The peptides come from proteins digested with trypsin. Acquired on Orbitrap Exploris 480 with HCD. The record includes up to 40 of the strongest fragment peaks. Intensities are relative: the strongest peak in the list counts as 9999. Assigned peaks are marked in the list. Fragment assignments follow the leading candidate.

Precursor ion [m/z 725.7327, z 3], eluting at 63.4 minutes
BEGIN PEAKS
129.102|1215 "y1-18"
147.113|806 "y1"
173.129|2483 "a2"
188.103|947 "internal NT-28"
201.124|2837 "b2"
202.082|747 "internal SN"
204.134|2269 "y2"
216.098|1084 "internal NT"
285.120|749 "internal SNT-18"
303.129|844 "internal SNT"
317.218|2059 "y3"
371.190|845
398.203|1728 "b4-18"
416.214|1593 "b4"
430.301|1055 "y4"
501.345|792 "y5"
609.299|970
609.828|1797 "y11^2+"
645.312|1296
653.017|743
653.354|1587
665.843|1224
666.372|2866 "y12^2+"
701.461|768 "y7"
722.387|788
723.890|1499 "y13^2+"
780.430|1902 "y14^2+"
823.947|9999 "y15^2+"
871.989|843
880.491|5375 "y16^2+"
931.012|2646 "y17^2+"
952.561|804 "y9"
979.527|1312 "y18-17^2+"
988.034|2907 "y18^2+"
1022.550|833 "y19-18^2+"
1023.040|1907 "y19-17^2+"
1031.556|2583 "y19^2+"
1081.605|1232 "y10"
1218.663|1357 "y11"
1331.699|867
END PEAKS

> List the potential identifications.
LSNTLSLDIHENHSLALLGK
How sure: 0.99
Alternative assignments: none found

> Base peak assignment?
The ion y15^2+ gives the peak at m/z 823.947; it corresponds to the last 15 residues (SLDIHENHSLALLGK), charge 2+.